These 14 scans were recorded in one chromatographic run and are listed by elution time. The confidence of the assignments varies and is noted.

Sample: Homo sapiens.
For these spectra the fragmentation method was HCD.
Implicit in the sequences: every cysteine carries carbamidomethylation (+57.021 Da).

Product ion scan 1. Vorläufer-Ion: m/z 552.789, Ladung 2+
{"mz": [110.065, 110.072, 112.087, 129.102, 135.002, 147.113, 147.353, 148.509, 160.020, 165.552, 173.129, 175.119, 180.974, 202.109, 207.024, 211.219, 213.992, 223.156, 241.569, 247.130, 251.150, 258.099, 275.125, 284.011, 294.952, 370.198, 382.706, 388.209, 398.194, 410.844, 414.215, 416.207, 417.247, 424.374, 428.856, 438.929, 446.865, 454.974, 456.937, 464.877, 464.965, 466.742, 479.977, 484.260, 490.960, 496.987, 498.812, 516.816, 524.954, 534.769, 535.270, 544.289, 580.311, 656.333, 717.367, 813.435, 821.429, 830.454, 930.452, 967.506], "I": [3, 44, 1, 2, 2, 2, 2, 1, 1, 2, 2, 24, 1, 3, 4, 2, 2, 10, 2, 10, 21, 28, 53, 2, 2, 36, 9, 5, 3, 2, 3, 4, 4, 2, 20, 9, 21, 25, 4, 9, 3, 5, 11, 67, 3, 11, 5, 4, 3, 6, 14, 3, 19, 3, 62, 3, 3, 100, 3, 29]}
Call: HHLHYIER 99%
Cleavages seen: 6 of 7
Labelled peaks: y1 (175.12); y3 (417.25); y4 (580.31); y5 (717.37); y6 (830.45); y7 (967.51); y7^2 (484.26); b2 (275.13); b3 (388.21); b7 (930.45); b3-18 (370.20); a2 (247.13); int. HL-28 (223.16); int. HL (251.15); int. LHY (414.22); imm H (110.07); imm R-17 (112.09)

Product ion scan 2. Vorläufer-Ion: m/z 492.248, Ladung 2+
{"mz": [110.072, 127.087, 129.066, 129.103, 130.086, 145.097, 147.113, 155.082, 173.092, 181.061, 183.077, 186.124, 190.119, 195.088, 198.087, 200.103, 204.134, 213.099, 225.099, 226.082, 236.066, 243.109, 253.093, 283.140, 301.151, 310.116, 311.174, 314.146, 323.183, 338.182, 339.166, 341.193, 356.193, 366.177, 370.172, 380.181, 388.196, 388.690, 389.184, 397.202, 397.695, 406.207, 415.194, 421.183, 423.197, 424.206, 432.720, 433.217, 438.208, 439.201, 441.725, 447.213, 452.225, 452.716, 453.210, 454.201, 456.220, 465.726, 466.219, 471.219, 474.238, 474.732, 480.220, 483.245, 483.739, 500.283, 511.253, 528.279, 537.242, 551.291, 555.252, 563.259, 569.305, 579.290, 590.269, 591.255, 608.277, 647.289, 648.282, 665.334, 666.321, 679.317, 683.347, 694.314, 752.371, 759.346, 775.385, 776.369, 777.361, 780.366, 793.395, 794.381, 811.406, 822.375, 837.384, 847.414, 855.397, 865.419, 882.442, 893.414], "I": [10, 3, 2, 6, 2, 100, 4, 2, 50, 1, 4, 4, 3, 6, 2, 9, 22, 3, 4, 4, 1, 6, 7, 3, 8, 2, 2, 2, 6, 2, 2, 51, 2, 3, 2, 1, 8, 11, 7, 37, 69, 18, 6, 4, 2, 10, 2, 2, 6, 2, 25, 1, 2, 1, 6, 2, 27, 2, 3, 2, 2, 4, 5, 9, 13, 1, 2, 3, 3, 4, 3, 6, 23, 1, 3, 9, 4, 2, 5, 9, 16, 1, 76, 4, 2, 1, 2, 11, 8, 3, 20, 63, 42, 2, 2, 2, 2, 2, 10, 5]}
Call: TAQNLDHGK 99%
Cleavages seen: 8 of 8
Labelled peaks: y1 (147.11); y2 (204.13); y3 (341.19); y4 (456.22); y5 (569.31); y6 (683.35); y7 (811.41); y7^2 (406.21); y8 (882.44); y8^2 (441.73); b2 (173.09); b3 (301.15); b4 (415.19); b5 (528.28); b7 (780.37); b8 (837.38); y1-18 (129.10); y1-17 (130.09); y2-18 (186.12); y3-18 (323.18); y4-18 (438.21); y5-18 (551.29); y6-18 (665.33); y6-17 (666.32); y7-18 (793.40); y7-17 (794.38); y7-18^2 (397.20); y7-17^2 (397.70); y8-17 (865.42); y8-18^2 (432.72); y8-17^2 (433.22); b2-18 (155.08); b3-18 (283.14); b5-17 (511.25); a2 (145.10); a5 (500.28); a7 (752.37); parent-18^2 (483.25); parent-17^2 (483.74); int. HG (195.09); int. AQ (200.10); int. DH-28 (225.10); int. QN (243.11); int. DH (253.09); int. DHG (310.12); int. AQN (314.15); int. QNL (356.19); int. LDH (366.18); int. LDHG (423.20); int. QNLD (471.22); int. NLDH (480.22); imm H (110.07)

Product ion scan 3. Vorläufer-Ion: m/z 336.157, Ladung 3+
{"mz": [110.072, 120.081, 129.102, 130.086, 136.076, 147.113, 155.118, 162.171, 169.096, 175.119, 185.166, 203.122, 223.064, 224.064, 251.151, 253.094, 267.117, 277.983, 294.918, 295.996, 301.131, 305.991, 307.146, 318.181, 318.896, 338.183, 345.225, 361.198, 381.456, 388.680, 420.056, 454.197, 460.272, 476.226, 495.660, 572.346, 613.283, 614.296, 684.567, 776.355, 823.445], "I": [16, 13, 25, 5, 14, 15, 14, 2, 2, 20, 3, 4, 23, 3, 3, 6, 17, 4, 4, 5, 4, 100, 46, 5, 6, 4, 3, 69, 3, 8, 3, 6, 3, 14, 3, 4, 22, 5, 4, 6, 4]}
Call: VMYHDWR 99%
Cleavages seen: 6 of 6
Labelled peaks: y1 (175.12); y2 (361.20); y3 (476.23); y4 (613.28); y4^2 (307.15); y5 (776.36); y5^2 (388.68); y6^2 (454.20); a2 (203.12); int. HD (253.09); int. YH (301.13); imm H (110.07); imm Y (136.08)

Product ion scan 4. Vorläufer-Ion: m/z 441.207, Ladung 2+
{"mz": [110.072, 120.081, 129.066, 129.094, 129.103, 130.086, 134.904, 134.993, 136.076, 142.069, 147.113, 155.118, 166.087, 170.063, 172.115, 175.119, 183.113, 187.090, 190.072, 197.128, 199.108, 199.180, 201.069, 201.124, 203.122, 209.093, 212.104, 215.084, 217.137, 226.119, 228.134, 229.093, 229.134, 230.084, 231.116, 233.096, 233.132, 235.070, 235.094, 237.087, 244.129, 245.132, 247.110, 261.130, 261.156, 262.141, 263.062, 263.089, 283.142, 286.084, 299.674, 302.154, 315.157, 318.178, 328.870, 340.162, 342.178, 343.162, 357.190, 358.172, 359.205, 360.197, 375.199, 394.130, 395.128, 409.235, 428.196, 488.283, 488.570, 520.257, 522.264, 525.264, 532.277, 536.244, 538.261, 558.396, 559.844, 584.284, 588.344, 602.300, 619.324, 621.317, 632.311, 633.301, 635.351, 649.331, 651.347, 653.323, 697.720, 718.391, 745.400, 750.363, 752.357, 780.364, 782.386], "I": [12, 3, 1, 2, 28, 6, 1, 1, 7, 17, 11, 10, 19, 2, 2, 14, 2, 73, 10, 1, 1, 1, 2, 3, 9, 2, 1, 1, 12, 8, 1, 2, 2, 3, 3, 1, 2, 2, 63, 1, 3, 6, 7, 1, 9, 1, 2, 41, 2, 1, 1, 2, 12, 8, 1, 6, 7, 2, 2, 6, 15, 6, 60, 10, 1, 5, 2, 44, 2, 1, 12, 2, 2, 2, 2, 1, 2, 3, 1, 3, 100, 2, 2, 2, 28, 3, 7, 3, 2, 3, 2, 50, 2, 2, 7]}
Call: MMMIGGNK 99%
Cleavages seen: 7 of 7
Labelled peaks: y1 (147.11); y2 (261.16); y3 (318.18); y4 (375.20); y5 (488.28); y6 (619.32); y7 (750.36); b2 (263.09); b3 (394.13); y1-18 (129.10); y1-17 (130.09); y2-17 (244.13); y4-18 (357.19); y4-17 (358.17); y6-17 (602.30); a2 (235.09); int. MI-28 (217.14); int. IGG (228.13); int. GGN (229.09); int. MI (245.13); int. MIG (302.15); int. IGGN (342.18)

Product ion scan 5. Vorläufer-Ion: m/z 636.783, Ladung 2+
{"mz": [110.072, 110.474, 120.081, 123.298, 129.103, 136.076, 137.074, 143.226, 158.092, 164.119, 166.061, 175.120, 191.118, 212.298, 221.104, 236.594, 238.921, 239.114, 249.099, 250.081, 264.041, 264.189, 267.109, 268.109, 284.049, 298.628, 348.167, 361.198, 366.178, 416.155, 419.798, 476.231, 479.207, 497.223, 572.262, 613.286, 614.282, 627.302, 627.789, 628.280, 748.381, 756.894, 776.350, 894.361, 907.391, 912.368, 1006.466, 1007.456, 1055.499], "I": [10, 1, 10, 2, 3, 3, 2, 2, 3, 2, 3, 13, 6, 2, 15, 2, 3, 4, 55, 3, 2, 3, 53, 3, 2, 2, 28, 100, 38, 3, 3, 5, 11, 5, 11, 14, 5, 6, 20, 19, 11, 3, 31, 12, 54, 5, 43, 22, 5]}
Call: EHVMYHDWR 99%
Cleavages seen: 8 of 8
Labelled peaks: y1 (175.12); y2 (361.20); y3 (476.23); y4 (613.29); y5 (776.35); y6 (907.39); y7 (1006.47); y8^2 (572.26); b2 (267.11); b3 (366.18); b4 (497.22); b7 (912.37); y1-17 (158.09); b2-18 (249.10); b3-18 (348.17); b4-18 (479.21); b7-18 (894.36); a2 (239.11); parent-17^2 (628.28); int. YHD (416.16); imm H (110.07); imm Y (136.08)

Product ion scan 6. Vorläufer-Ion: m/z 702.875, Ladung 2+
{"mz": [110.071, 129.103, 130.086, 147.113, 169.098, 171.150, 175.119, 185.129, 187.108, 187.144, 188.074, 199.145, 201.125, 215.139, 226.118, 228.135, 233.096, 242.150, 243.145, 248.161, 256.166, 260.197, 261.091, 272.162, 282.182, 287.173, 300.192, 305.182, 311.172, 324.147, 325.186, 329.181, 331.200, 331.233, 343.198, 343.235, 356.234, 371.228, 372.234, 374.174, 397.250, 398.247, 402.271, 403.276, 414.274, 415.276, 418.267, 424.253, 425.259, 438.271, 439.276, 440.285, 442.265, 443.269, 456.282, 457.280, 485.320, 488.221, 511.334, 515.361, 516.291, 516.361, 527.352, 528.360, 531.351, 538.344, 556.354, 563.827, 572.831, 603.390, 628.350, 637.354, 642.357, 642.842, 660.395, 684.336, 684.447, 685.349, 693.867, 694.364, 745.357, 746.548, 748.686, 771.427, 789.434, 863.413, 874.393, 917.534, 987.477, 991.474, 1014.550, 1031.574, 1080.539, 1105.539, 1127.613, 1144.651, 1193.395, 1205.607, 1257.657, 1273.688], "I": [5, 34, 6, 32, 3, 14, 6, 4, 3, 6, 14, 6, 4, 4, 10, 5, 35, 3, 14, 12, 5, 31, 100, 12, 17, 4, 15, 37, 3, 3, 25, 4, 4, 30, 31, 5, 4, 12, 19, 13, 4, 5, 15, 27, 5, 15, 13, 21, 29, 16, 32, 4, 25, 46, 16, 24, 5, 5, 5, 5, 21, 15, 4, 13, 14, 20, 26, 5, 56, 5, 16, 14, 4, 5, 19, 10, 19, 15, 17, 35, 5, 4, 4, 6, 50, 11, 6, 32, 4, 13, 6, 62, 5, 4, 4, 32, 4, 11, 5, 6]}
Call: MEINKEELLGTK 99%
Cleavages seen: 11 of 11
Labelled peaks: y1 (147.11); y2 (248.16); y3 (305.18); y4 (418.27); y5 (531.35); y6 (660.40); y7 (789.43); y8 (917.53); y9 (1031.57); y9^2 (516.29); y10 (1144.65); y10^2 (572.83); y11^2 (637.35); b2 (261.09); b3 (374.17); b4 (488.22); b6 (745.36); b7 (874.39); b8 (987.48); y1-18 (129.10); y1-17 (130.09); y3-18 (287.17); y7-18 (771.43); y9-17 (1014.55); y10-18^2 (563.83); y11-18^2 (628.35); a2 (233.10); parent-18^2 (693.87); parent-17^2 (694.36); int. IN (228.14); int. NK (243.15); int. LGT (272.16)

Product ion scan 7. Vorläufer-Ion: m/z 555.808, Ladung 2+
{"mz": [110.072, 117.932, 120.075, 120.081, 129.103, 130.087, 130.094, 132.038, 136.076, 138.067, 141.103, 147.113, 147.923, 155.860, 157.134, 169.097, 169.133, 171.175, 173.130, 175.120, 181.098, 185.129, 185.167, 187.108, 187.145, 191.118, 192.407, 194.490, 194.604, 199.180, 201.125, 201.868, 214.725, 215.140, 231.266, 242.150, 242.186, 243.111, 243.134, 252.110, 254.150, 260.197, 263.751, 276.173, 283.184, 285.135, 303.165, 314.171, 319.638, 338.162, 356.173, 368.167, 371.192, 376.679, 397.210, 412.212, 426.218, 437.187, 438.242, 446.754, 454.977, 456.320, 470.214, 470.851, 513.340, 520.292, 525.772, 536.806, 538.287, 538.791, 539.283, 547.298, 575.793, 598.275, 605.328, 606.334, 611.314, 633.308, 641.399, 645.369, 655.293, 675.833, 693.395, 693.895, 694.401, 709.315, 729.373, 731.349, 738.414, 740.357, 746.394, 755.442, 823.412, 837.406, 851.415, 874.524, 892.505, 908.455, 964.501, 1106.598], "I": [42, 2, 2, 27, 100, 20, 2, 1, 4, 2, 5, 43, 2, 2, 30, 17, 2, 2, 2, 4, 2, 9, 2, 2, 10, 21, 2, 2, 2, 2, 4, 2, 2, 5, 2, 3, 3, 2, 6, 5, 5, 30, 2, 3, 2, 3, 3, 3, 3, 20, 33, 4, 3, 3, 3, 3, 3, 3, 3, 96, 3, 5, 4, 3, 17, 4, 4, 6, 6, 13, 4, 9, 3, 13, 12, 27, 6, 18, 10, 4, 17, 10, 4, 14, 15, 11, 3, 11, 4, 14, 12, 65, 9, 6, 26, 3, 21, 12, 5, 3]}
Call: AFHNQGPVIK 99%
Cleavages seen: 9 of 9
Labelled peaks: y1 (147.11); y2 (260.20); y4 (456.32); y5 (513.34); y6 (641.40); y7 (755.44); y8 (892.51); y8^2 (446.75); y9^2 (520.29); b3 (356.17); b4 (470.21); b5 (598.28); b6 (655.29); b7^2 (376.68); b8 (851.42); b8^2 (426.22); b9 (964.50); y1-18 (129.10); y1-17 (130.09); y2-18 (242.19); y7-17 (738.41); y8-17^2 (438.24); b3-18 (338.16); b6-17^2 (319.64); b7-17^2 (368.17); a2 (191.12); parent-17^2 (547.30); int. NQ (243.11); int. HN (252.11); int. GPV (254.15); int. FH (285.14); int. HNQG (437.19); imm H (110.07); imm F (120.08)

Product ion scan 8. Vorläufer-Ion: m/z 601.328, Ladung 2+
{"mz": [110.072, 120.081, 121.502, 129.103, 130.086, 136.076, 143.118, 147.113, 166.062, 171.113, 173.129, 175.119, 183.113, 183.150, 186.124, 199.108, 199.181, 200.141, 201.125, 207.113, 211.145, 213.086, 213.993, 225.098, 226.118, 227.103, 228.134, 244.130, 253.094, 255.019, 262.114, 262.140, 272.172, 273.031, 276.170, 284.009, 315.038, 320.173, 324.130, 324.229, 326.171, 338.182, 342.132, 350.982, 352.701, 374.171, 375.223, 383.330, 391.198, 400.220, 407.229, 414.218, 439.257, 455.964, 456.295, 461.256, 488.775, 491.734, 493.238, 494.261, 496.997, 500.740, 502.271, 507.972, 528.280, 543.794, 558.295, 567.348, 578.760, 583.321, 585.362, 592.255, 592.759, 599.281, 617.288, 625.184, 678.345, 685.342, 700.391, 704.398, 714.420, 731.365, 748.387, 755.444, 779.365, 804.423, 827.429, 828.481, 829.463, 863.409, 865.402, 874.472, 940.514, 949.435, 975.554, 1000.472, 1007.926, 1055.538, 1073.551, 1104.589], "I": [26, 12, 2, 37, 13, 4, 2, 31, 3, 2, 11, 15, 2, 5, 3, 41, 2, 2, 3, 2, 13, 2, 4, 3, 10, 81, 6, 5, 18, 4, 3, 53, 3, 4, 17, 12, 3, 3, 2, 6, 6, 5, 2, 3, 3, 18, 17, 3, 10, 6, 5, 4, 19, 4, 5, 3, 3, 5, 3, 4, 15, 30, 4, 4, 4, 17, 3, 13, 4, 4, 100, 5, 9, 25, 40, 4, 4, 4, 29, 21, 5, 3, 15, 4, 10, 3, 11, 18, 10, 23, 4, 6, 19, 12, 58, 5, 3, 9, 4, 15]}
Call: PEFKDPLIDK 99%
Cleavages seen: 8 of 9
Labelled peaks: y1 (147.11); y2 (262.14); y3 (375.22); y5 (585.36); y6 (700.39); y7 (828.48); y8 (975.55); y9 (1104.59); b2 (227.10); b3 (374.17); b4 (502.27); b5 (617.29); b7 (827.43); b7^2 (414.22); b8 (940.51); b9 (1055.54); b9^2 (528.28); y1-18 (129.10); y1-17 (130.09); y2-18 (244.13); y5-18 (567.35); y9-18^2 (543.79); b5-18 (599.28); a2 (199.11); int. PL-28 (183.15); int. PL (211.15); int. DP (213.09); int. FK (276.17); int. PLI (324.23); int. DPL (326.17); int. FKD (391.20); int. DPLI (439.26); imm F (120.08)

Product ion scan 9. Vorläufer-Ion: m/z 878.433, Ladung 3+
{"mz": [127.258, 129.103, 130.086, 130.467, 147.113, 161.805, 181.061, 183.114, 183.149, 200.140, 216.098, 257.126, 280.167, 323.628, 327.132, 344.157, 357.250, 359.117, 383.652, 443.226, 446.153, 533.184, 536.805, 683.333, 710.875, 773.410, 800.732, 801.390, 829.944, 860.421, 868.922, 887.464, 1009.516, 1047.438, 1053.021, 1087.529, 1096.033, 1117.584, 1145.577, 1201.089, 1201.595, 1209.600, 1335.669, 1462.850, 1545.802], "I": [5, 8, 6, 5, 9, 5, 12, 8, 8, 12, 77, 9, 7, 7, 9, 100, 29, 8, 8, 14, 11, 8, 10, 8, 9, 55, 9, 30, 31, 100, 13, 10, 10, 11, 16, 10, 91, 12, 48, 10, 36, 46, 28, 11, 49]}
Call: SQQVSSNEDLPISMENPYKEPLK 90%
Cleavages seen: 10 of 22
Labelled peaks: y1 (147.11); y3 (357.25); y9 (1117.58); y11 (1335.67); y13 (1545.80); y13^2 (773.41); y14^2 (829.94); y15^2 (887.46); y19^2 (1096.03); y20^2 (1145.58); y21^2 (1209.60); b2 (216.10); b3 (344.16); b4 (443.23); y1-18 (129.10); y1-17 (130.09); y19-17^2 (1087.53); y21-17^2 (1201.09); b3-17 (327.13); int. QQ (257.13); int. SNED (446.15)

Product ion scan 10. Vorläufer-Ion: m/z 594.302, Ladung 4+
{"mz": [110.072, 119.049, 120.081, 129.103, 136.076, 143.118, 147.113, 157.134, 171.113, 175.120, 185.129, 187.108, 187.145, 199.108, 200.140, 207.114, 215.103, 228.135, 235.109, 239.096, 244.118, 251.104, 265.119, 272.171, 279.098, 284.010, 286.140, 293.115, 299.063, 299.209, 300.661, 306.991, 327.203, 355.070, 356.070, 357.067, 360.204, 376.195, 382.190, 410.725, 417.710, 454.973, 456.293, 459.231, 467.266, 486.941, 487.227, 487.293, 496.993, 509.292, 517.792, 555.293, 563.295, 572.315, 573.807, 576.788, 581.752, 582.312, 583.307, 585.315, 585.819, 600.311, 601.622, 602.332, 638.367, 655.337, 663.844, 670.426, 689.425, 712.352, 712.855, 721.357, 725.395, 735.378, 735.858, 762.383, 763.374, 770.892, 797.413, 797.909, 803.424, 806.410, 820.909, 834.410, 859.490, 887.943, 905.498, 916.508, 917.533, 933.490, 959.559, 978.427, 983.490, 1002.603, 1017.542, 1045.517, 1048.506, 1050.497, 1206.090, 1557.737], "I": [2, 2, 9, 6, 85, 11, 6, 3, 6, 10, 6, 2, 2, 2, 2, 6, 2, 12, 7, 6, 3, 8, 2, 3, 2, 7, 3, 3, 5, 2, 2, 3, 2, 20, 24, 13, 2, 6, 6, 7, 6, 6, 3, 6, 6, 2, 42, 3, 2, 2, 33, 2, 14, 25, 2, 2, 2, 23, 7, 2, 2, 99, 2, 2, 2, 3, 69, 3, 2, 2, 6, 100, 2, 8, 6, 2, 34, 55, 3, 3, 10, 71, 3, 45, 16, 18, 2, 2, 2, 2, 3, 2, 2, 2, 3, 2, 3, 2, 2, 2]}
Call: RDSQLYAVDYETLTRPFSGR 99%
Cleavages seen: 13 of 19
Labelled peaks: y1 (175.12); y5 (563.30); y6^2 (360.20); y7^2 (410.73); y8^2 (467.27); y9^2 (517.79); y10^2 (582.31); y11^2 (663.84); y12^2 (721.36); y13^2 (770.89); y14^2 (806.41); y15^2 (887.94); b4 (487.23); b4^2 (244.12); b5 (600.31); b5^2 (300.66); b6 (763.37); b6^2 (382.19); b7 (834.41); b7^2 (417.71); b9 (1048.51); y7-17 (803.42); y8-17 (916.51); y9-17 (1017.54); y11-17^2 (655.34); y12-18^2 (712.35); y13-17^2 (762.38); y14-18^2 (797.41); b4-18^2 (235.11); a4 (459.23); a5 (572.32); a6 (735.38); int. AV-28 (143.12); int. AV (171.11); int. VD-28 (187.11); int. VD (215.10); int. DY-28 (251.10); int. YE-28 (265.12); int. DY (279.10); int. AVD (286.14); int. YE (293.12); imm F (120.08); imm Y (136.08); y14-18^2 13C (797.91)

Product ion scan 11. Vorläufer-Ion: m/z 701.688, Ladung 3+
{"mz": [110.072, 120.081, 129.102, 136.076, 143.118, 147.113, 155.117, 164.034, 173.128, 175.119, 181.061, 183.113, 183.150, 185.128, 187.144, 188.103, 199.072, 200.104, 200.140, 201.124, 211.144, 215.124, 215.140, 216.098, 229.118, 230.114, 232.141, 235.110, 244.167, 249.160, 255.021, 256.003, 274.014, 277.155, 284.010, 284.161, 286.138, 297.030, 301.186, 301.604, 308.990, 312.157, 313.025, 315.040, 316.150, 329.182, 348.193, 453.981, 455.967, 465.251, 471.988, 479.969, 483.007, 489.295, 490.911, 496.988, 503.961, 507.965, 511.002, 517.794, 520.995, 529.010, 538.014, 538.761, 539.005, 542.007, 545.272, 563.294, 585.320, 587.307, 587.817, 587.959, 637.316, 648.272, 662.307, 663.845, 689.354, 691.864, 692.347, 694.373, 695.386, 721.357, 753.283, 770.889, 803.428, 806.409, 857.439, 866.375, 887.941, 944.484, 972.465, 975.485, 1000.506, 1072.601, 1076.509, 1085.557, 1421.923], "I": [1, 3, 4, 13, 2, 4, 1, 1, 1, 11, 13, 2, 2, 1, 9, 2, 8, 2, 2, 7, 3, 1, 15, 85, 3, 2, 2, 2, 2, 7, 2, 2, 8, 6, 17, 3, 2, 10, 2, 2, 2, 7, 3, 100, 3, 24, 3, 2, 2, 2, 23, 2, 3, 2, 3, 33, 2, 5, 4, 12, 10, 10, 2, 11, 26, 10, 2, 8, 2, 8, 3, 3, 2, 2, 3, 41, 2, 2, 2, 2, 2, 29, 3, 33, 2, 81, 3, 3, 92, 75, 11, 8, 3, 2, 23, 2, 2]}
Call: SQLYAVDYETLTRPFSGR 99%
Cleavages seen: 9 of 17
Labelled peaks: y1 (175.12); y2 (232.14); y5 (563.29); y9^2 (517.79); y11^2 (663.85); y12^2 (721.36); y14^2 (806.41); y15^2 (887.94); y16^2 (944.48); b2 (216.10); b3 (329.18); b13^2 (770.89); b2-17 (199.07); b3-17 (312.16); b5-18 (545.27); a2 (188.10); a3 (301.19); int. TL-28 (187.14); int. TL (215.14); int. YA (235.11); int. LY-28 (249.16); int. LY (277.16); int. AVD (286.14); int. LYA (348.19); imm F (120.08); imm Y (136.08)

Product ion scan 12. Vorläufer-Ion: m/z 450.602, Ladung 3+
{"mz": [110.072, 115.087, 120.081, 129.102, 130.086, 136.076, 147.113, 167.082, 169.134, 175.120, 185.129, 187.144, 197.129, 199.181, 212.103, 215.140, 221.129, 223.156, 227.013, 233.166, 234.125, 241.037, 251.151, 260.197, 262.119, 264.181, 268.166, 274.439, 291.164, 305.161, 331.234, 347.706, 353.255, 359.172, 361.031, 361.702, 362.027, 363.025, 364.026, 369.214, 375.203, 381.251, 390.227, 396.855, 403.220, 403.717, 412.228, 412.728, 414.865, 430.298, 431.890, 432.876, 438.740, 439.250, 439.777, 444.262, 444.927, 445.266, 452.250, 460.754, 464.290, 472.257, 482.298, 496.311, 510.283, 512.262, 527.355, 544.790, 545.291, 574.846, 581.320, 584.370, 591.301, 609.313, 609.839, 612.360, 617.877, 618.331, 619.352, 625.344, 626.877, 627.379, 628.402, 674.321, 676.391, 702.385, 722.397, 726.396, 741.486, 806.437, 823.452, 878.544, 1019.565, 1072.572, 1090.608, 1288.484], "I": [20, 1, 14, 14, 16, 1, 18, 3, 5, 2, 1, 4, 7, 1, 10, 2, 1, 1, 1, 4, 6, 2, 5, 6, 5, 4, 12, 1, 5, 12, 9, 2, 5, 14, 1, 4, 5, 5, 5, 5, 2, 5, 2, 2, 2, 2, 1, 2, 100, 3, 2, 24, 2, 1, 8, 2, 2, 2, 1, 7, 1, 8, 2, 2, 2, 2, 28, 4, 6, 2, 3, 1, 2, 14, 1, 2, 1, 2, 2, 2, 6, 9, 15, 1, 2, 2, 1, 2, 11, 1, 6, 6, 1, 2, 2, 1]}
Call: PNFLHLTPVAIK 99%
Cleavages seen: 11 of 11
Labelled peaks: y1 (147.11); y2 (260.20); y3 (331.23); y4 (430.30); y5 (527.36); y5^2 (264.18); y6 (628.40); y7 (741.49); y8 (878.54); y8^2 (439.78); y11^2 (626.88); b2 (212.10); b3 (359.17); b4 (472.26); b5 (609.31); b5^2 (305.16); b6 (722.40); b6^2 (361.70); b7 (823.45); b7^2 (412.23); b8^2 (460.75); b9 (1019.57); b9^2 (510.28); b10 (1090.61); y1-18 (129.10); y1-17 (130.09); y11-18^2 (617.88); b5-18 (591.30); b7-18^2 (403.22); b7-17^2 (403.72); a4 (444.26); a5 (581.32); parent-17^3 (444.93); int. PV-28 (169.13); int. AI (185.13); int. LT-28 (187.14); int. PV (197.13); int. LT (215.14); int. LH-28 (223.16); int. NF-28 (234.13); int. LH (251.15); int. NF (262.12); int. PVA (268.17); int. TPVA (369.21); int. NFL (375.20); int. PVAI (381.25); int. NFLH (512.26); imm H (110.07); imm F (120.08); parent-17^3 13C (445.27); y11^2 13C (627.38)

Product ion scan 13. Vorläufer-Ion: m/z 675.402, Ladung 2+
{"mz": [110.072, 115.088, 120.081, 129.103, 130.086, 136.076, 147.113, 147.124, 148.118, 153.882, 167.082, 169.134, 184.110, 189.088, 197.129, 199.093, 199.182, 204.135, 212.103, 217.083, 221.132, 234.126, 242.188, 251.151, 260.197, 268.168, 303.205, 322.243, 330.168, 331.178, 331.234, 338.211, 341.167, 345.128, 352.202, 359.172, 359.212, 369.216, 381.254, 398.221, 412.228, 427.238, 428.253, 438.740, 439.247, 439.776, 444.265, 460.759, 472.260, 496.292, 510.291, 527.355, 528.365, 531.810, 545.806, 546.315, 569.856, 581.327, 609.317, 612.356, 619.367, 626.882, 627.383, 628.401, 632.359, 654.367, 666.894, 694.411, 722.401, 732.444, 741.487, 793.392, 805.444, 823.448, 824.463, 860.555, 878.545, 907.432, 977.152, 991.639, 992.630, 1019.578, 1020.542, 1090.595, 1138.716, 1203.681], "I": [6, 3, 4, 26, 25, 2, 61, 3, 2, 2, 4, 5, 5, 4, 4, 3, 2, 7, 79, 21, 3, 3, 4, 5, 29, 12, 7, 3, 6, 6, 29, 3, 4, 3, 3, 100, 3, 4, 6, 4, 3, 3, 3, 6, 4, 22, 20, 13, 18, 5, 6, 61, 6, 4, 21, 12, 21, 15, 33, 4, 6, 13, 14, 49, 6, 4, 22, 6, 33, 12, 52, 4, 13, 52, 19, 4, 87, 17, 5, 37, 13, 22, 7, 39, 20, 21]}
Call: PNFLHLTPVAIK 99%
Cleavages seen: 11 of 11
Labelled peaks: y1 (147.11); y2 (260.20); y3 (331.23); y5 (527.36); y6 (628.40); y7 (741.49); y8 (878.55); y8^2 (439.78); y9 (991.64); y10 (1138.72); y10^2 (569.86); y11^2 (626.88); b2 (212.10); b3 (359.17); b4 (472.26); b5 (609.32); b6 (722.40); b7 (823.45); b7^2 (412.23); b8^2 (460.76); b9 (1019.58); b9^2 (510.29); b10 (1090.60); b10^2 (545.81); b11 (1203.68); y1-18 (129.10); y1-17 (130.09); y2-18 (242.19); b3-18 (341.17); b7-18 (805.44); a2 (184.11); a3 (331.18); parent-17^2 (666.89); int. PV-28 (169.13); int. PV (197.13); int. LH (251.15); int. PVA (268.17); int. TPVA (369.22); int. FLH (398.22); imm H (110.07); imm F (120.08); y1 13C (148.12); y11^2 13C (627.38)

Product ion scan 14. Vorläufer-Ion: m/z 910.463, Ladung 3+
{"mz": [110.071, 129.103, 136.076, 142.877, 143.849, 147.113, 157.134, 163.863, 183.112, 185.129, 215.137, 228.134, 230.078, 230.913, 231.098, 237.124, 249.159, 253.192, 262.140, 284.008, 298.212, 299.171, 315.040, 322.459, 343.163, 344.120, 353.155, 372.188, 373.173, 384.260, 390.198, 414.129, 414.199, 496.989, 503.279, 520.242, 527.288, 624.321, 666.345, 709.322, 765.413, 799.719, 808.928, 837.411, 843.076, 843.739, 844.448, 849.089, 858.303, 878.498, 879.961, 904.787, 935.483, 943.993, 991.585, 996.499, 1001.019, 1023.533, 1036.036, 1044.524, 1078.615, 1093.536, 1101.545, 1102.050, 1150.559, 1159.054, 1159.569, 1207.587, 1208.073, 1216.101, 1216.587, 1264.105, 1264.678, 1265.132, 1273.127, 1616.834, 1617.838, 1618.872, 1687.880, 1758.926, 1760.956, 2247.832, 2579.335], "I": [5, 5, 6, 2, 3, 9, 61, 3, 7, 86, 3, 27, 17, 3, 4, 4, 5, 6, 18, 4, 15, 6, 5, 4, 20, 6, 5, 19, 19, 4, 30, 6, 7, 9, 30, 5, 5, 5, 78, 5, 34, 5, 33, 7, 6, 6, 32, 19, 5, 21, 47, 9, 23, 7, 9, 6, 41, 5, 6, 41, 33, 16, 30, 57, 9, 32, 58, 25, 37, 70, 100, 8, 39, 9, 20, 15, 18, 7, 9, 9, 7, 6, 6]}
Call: LAINDNSNQAAGGTHWSLLVYLQDK via the M+1 peak 80% or LAINDN(+0.98)SNQAAGGTHWSLLVYLQDK 10%
Labelled peaks for the first candidate: y1 (147.11); y2 (262.14); y3 (390.20); y4 (503.28); y5 (666.35); y6 (765.41); y7 (878.50); y8 (991.59); y9 (1078.62); y10 (1264.68); y14 (1616.83); y14^2 (808.93); y15 (1687.88); y15^2 (844.45); y16 (1758.93); y16^2 (879.96); y17^2 (943.99); y18^2 (1001.02); y19^2 (1044.52); y20^2 (1101.55); y21^2 (1159.05); y22^2 (1216.10); b2 (185.13); b3 (298.21); b5 (527.29); y1-18 (129.10); y3-18 (372.19); y3-17 (373.17); y17-17^2 (935.48); y19-17^2 (1036.04); y21-17^2 (1150.56); y22-17^2 (1207.59); y23-17^2 (1264.11); a2 (157.13); int. IN (228.13); int. ND (230.08); int. AIN (299.17); int. IND (343.16); int. NDN (344.12); int. GGTH (353.16); int. AIND (414.20); int. YLQD (520.24); imm H (110.07); imm Y (136.08); y20^2 13C (1102.05); y14 13C (1617.84)